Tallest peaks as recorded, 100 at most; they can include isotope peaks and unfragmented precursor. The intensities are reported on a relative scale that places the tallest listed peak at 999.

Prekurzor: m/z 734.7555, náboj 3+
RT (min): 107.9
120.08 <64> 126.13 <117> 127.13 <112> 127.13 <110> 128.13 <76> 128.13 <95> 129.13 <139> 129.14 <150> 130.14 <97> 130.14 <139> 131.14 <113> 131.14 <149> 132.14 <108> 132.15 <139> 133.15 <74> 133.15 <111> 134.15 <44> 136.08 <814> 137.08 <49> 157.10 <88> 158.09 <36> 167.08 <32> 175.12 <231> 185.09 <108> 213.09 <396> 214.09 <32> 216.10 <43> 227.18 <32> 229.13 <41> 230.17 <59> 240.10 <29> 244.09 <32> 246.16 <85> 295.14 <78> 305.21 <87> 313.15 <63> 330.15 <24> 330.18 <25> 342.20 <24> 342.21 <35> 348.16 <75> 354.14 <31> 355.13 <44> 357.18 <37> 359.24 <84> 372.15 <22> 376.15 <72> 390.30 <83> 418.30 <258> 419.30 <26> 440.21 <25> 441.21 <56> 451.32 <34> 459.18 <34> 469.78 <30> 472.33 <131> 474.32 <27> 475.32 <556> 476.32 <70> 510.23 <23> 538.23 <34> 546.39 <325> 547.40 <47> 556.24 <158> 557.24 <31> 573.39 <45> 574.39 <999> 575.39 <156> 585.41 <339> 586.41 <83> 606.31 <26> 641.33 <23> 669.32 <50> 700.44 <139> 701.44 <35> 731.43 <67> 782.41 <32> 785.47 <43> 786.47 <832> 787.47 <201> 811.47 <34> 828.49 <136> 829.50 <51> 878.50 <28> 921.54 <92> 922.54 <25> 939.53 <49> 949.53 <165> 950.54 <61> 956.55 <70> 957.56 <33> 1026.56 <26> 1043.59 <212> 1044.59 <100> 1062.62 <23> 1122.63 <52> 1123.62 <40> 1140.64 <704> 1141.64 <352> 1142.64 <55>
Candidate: (tmtpro)-LGVPDYIPSQQDILLAR
Reliability: very high
PTMs: a TMTpro tag on the N-terminus
Explained intensity: 93%
Source protein: Guanine nucleotide-binding protein subunit alpha-13 (Gna13, Q6Q7Y5)
Location: 184-200
Order taken from the database: P4-D5
Peaks accounted for: reporter ion 126.13; reporter ion 127.13; reporter ion 127.13; reporter ion 128.13; reporter ion 128.13; reporter ion 129.13; reporter ion 129.14; reporter ion 130.14; reporter ion 130.14; reporter ion 131.14; reporter ion 131.14; reporter ion 132.14; reporter ion 132.15; reporter ion 133.15; reporter ion 133.15; reporter ion 134.15; Imm-Y 136.08; Imm-Y iso1 137.08; int GV 157.10; y1-NH3 158.09; int PS-H2O 167.08; y1 175.12; int PS 185.09; int PD 213.09; int PD iso1 214.09; int SQ 216.10; int IL 227.18; y2-NH3 229.13; int QD 244.09; y2 246.16; int PSQ-H2O 295.14; cleaved tag 305.21; int PSQ 313.15; int DIL 342.20; y3-NH3 342.21; int QDI 357.18; y3 359.24; int QQD 372.15; int PDY 376.15; a1 390.30; b1 418.30; b1 iso1 419.30; int PSQQ 441.21; int SQQD 459.18; y8-H2O++ 469.78; y4 472.33; b2 475.32; b2 iso1 476.32; a3 546.39; a3 iso1 547.40; int PSQQD 556.24; int PSQQD iso1 557.24; b3 574.39; b3 iso1 575.39; y5 585.41; y5 iso1 586.41; int PSQQDI 669.32; y6 700.44; y6 iso1 701.44; b5 786.47; b5 iso1 787.47; y7-NH3 811.47; y7 828.49; y7 iso1 829.50; a6 921.54; a6 iso1 922.54; y8-NH3 939.53; b6 949.53; b6 iso1 950.54; y8 956.55; y8 iso1 957.56; y9-NH3 1026.56; y9 1043.59; y9 iso1 1044.59; b7 1062.62; y10-H2O 1122.63; y10 1140.64; y10 iso1 1141.64; y10 iso2 1142.64

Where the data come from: The sample derives from Rattus norvegicus. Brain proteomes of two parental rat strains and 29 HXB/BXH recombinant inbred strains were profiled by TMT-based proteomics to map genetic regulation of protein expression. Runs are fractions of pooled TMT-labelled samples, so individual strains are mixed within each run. Conditions of this sample: material: whole brain. Digestion of the proteins employed trypsin. The measurements used Orbitrap Fusion as the mass spectrometer and HCD for fragmentation.